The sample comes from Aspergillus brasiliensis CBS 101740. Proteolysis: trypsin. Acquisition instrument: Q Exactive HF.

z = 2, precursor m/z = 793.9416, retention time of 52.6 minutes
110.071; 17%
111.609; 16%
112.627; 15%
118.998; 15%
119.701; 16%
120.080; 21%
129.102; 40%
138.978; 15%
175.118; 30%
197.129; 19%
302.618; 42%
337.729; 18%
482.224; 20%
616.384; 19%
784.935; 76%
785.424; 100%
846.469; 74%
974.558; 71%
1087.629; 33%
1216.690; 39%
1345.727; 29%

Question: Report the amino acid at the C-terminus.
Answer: Arginine (R)

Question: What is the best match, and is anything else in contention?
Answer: QLEELKTELSQLR (99%)

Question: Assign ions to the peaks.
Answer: 785.424 precursor-17^2; 784.935 precursor-18^2; 846.469 y7; 974.558 y8; 1216.690 y10; 1087.629 y9; 175.118 y1; 1345.727 y11; 482.224 b4-18; 616.384 y5

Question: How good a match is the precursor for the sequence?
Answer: Using the theoretical m/z of 793.9410, one obtains an error of +0.7 ppm.

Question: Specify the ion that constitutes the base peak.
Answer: Peak at m/z 785.424, assigned precursor-17^2: the whole peptide after loss of ammonia.